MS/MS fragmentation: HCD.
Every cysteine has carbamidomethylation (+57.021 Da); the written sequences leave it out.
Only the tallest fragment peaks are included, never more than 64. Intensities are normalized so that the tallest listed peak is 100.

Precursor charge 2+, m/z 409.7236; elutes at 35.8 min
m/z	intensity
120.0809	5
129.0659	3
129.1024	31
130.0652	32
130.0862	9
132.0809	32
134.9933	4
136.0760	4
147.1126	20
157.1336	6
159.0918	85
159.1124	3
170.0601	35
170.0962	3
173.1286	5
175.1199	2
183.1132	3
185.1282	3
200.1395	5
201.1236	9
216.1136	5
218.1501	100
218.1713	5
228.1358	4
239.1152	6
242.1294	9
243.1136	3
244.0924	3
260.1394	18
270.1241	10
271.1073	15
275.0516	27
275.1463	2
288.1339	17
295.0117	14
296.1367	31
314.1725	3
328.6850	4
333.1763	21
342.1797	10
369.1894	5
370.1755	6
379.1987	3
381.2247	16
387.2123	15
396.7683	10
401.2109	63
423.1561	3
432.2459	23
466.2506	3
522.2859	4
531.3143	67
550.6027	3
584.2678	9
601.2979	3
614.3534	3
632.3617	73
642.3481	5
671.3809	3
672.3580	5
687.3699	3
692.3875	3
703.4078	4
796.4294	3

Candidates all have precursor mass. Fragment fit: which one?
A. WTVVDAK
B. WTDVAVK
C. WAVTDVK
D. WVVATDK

A
The matched b and y ions number 8 for A, 4 for B, 2 for C and 2 for D.

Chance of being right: 99%
Peak annotations: 129.1024 is y1-18 | 130.0862 is y1-17 | 147.1126 is y1 | 159.0918 is immonium W | 200.1395 is y2-18 | 201.1236 is y2-17 | 218.1501 is y2 | 260.1394 is a2 | 270.1241 is b2-18 | 288.1339 is b2 | 314.1725 is internal-VVD | 333.1763 is y3 | 369.1894 is b3-18 | 401.2109 is prec-17(2+) | 432.2459 is y4 | 531.3143 is y5 | 601.2979 is b5 | 614.3534 is y6-18 | 632.3617 is y6